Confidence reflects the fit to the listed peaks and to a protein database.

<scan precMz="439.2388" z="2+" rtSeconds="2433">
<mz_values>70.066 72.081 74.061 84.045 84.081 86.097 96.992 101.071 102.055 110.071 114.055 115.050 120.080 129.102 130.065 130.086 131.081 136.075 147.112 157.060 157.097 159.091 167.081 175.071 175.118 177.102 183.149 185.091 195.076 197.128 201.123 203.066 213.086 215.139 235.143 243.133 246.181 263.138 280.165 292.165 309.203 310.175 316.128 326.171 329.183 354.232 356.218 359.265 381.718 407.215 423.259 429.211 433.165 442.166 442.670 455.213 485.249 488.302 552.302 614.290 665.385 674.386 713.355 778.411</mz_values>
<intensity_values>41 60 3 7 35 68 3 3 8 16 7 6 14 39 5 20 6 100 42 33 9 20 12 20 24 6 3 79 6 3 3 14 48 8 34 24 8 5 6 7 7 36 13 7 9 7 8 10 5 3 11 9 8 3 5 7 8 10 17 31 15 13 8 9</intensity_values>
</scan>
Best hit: (+26.02)-DALEIYK
Chance of being right: 0.80
Other contenders: something else [0.20]
Neutral mass: 876.463 Da
Fragment ions: 147.112 is y1; 310.175 is y2; 423.259 is y3; 552.302 is y4; 665.385 is y5; 213.086 is b2; 326.171 is b3; 455.213 is b4; 129.102 is y1-H2O; 130.086 is y1-NH3; 292.165 is y2-H2O; 195.076 is b2-H2O; 713.355 is b6-H2O; 114.055 is a1; 185.091 is a2; 215.139 is int(LE-CO); 243.133 is int(LE); 356.218 is int(LEI); 84.045 is immonium E-H2O; 84.081 is immonium K-NH3; 86.097 is immonium L/I; 102.055 is immonium E; 136.075 is immonium Y

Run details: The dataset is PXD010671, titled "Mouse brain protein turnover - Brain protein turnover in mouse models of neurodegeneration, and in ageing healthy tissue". The biological material was derived from Mus musculus. Recorded for this sample: medium: heavy lysine (13C6-lysine) diet. Proteolysis was carried out with trypsin. The instrument was Q Exactive, and the fragmentation method was HCD.